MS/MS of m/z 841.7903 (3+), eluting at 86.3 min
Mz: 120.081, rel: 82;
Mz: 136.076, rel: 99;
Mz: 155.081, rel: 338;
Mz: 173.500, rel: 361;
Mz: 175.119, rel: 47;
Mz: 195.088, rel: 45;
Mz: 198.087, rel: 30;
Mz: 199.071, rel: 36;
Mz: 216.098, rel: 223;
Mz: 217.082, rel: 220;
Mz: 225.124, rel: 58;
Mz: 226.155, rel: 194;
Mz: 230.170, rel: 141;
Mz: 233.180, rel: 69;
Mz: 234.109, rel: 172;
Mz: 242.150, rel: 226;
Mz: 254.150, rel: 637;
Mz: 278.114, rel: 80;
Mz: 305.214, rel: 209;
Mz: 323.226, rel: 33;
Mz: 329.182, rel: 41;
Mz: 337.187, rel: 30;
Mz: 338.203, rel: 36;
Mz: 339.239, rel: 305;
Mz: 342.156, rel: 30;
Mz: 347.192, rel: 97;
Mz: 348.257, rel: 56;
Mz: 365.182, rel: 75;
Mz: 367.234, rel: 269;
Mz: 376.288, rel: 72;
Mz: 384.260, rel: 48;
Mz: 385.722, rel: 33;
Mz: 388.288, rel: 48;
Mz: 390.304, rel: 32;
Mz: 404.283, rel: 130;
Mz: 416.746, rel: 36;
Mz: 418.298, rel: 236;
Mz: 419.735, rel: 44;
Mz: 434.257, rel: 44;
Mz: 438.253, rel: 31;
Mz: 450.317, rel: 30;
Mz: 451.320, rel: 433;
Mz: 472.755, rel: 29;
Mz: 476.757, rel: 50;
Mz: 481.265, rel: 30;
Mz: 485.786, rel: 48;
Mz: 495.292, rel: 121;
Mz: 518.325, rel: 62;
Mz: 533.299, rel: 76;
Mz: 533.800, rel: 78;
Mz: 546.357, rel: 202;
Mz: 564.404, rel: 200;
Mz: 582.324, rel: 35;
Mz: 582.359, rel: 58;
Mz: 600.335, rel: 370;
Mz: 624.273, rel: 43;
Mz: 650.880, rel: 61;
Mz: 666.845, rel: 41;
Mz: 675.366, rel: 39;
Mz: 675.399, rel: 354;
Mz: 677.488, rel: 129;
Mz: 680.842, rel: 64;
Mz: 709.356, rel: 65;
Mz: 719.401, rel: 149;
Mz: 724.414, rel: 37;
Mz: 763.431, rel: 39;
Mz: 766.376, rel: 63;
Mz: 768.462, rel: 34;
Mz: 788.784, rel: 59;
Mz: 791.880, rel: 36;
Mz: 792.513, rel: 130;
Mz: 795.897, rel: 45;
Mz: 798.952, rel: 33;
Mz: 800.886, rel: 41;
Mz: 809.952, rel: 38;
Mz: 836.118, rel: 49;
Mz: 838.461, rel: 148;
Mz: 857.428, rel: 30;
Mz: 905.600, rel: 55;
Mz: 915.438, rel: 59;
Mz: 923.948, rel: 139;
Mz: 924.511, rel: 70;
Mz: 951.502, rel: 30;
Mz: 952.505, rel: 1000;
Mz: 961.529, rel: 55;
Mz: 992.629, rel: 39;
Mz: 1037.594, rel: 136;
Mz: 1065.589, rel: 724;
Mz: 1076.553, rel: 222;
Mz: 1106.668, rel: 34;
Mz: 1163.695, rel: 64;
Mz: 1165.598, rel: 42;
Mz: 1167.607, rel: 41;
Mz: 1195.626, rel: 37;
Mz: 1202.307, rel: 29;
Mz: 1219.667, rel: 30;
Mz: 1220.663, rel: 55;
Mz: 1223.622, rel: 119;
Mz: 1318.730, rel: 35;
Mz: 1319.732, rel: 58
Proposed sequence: [+304.2071]-VNSNLEDFHGNSIDLLK[+304.2071] [confident, 99%]
Modifications: a TMTpro tag on the N-terminus and a TMTpro tag on K17 | Chemical formula: C99[13C]14H181N25[15N]4O35 | Mass error: -5.4 ppm | Matched intensity: 25% | Backbone bonds with an ion: 14 of 16 | Residues the ladder does not order: S3-N4, L5-E6
Peak annotations:
m/z 451.320: y1 +K[+304.2071]
m/z 564.404: y2 +L
m/z 677.488: y3 +L
m/z 792.513: y4 +D
m/z 905.600: y5 +I
m/z 992.629: y6 +S
m/z 1106.668: y7 +N
m/z 1163.695: y8 +G
m/z 650.880: y9^2+ +H
m/z 724.414: y10^2+ +F
m/z 404.283: b1 +[+304.2071]-V
m/z 518.325: b2 +N
m/z 719.401: b4 +SN
m/z 961.529: b6 +LE
m/z 1076.553: b7 +D
m/z 1223.622: b8 +F
m/z 680.842: b9^2+ +H
m/z 709.356: b10^2+ +G
m/z 766.376: b11^2+ +N
m/z 923.948: b14^2+ +SID
m/z 951.502: y14-NH3^2+
m/z 800.886: b12-H2O^2+
m/z 857.428: b13-H2O^2+
m/z 915.438: b14-NH3^2+
m/z 376.288: a1
m/z 1195.626: a8
m/z 836.118: precursor-NH3^3+
m/z 342.156: internal-FHG
m/z 120.081: immonium F
m/z 305.214: intact tag

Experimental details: Species of origin: Rattus norvegicus. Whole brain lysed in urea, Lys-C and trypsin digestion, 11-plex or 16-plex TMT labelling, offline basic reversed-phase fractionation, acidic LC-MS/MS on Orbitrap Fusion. Recorded for this sample: material: whole brain. The proteins were cleaved with trypsin. The mass spectrometer used was Orbitrap Fusion, with HCD as the fragmentation method.